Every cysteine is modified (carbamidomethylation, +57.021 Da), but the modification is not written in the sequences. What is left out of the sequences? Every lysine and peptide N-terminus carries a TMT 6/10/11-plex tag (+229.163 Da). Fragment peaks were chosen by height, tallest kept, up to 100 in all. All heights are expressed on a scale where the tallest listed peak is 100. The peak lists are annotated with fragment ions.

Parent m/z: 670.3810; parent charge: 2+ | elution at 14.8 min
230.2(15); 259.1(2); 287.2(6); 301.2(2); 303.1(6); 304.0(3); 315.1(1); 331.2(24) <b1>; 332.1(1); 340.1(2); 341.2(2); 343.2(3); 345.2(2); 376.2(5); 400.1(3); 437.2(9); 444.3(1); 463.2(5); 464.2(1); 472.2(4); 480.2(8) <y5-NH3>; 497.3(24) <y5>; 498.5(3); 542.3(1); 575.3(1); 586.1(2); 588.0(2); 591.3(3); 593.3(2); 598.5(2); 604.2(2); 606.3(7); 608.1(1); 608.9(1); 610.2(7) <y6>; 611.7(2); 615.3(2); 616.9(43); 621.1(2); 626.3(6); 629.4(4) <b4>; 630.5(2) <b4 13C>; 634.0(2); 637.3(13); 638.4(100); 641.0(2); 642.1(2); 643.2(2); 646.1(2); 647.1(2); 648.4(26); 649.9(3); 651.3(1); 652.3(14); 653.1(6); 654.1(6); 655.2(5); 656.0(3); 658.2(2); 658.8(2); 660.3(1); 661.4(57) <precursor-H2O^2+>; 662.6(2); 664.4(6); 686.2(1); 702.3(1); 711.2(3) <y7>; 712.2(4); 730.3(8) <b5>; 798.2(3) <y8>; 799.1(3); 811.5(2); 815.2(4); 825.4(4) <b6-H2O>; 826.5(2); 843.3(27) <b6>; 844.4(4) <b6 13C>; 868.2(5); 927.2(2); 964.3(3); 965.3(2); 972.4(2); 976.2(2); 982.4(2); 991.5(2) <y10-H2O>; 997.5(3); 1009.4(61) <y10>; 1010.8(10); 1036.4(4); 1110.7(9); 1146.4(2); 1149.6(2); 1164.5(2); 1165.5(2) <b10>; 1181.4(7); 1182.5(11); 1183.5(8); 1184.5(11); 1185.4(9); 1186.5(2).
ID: TPNSTLPPAGR, firm
Formula: C55[13C]4H99N16[15N]O18
Intensity explained: 34%
Cleavages seen: 6 of 10
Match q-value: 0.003
From protein: Phosphoprotein associated with glycosphingolipid-enriched microdomains 1 (PAG1, Q9NWQ8)
Species: Homo sapiens

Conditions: Taxon: Homo sapiens. Conditions of this sample: material: cells (streptavidin-enriched proximity-labeled proteins); genotype: doxycycline-inducible AT1R-APEX overexpression; extract: biotin-streptavidin enrichment; method: TMT multiplexed labeling, Orbitrap. The proteins were cleaved with trypsin. Fragmentation was done with CID. Fragment tolerance: 0.5 m/z.